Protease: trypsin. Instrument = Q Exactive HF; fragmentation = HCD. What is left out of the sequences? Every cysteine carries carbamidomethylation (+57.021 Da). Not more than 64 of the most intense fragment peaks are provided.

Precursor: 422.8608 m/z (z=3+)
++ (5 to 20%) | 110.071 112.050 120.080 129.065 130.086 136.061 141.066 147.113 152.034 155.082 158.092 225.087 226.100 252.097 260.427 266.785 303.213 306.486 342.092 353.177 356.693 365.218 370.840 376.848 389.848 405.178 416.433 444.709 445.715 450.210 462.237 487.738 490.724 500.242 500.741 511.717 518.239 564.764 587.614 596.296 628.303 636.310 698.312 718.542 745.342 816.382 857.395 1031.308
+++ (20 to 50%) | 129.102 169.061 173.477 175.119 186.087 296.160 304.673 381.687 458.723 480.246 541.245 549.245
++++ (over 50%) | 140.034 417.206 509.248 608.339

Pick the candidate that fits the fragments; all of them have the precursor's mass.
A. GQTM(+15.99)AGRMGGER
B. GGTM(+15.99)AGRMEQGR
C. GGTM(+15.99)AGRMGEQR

Choose A, GQTM(+15.99)AGRMGGER. Matched b and y fragment ions: 8 for A, 2 for B and 2 for C.

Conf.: secure
Fragment matches:
y1+: 175.119
y5+: 549.245
y6++: 353.177
y7++: 381.687
y8++: 417.206
y9++: 490.724
y10++: 541.245
b2+: 186.087
y7-NH3+: 745.342
y8-NH3+: 816.382
y9-CH4SO++: 458.723
y10-CH4SO++: 509.248
b2-NH3+: 169.061
a2+: 158.092